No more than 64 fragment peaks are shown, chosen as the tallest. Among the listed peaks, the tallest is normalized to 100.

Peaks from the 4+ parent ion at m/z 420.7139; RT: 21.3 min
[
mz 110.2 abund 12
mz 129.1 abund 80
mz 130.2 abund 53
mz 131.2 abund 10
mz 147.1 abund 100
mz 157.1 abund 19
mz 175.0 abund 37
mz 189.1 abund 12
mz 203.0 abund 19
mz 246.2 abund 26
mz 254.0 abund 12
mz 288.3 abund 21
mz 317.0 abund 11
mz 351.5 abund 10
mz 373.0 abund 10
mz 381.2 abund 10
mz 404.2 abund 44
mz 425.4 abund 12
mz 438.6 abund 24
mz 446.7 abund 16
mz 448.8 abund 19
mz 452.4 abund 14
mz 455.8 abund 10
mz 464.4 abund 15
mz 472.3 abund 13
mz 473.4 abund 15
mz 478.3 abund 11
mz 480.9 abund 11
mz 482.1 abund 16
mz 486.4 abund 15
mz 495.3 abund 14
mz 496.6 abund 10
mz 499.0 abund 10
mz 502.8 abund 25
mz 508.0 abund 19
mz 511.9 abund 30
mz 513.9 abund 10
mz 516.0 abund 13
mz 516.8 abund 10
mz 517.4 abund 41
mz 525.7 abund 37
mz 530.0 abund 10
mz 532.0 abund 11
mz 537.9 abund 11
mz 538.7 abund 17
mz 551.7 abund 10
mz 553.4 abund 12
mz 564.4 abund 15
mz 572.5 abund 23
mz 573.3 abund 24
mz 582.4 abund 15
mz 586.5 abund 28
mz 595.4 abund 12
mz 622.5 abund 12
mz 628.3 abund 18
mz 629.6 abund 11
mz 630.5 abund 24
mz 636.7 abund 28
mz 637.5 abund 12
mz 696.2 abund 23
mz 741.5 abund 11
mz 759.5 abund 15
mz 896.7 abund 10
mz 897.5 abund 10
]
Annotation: 110.2 [immonium H]; 129.1 [y1-H2O]; 147.1 [y1]; 157.1 [b2-H2O]; 175.0 [b2]; 246.2 [y2]; 404.2 [y4]; 448.8 [y8 2+]; 511.9 [b14 3+]; 517.4 [y5 or y9 2+]; 525.7 [b9 2+]; 582.4 [b10 2+]; 630.5 [y6]; 696.2 [y12 2+]; 759.5 [y7]; 896.7 [y8]
Candidates:
  SSDTQQHHELLSAVK [firm]
Modified residues: none
Molecular formula: C70H114N22O26
Calculated monoisotopic mass: 1678.8275 Da
Precursor mass error: -0.6 ppm
Explained intensity: 42%
Bonds covered: 9 of 14
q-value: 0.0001
Protein match: Uncharacterized protein (BK022_04905, A0A1S1PA94)
Precursor neutral mass: 1678.826 Da
Residues the ladder does not order: T4-H7, S12-A13

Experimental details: The sample derives from Methylorubrum extorquens PA1. Conditions of this sample: strain: PA1; material: bacterial cells; setting: in planta (Arabidopsis thaliana phyllosphere). Digest: trypsin. Instrument: Orbitrap Fusion; fragmentation: HCD. Fragment masses are of low resolution, good to about 0.5 m/z.